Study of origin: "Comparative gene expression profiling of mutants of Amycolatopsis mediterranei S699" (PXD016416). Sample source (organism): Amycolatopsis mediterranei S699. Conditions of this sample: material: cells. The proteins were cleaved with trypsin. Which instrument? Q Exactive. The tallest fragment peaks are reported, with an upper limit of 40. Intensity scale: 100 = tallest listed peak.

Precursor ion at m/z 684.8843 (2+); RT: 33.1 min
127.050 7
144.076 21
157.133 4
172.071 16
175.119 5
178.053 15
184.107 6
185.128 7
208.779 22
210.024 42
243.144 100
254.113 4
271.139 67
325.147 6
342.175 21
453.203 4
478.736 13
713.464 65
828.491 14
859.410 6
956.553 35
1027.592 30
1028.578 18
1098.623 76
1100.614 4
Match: [Carbamidomethyl]-NVAAGADPISLKR, likely, 70%
Interpreted peaks: 144.076 a1, 172.071 b1, 175.119 y1, 243.144 a2, 254.113 b2-NH3, 271.139 b2, 325.147 b3-NH3, 342.175 b3, 453.203 b5-NH3, 713.464 y6, 828.491 y7, 956.553 y9, 1027.592 y10, 1098.623 y11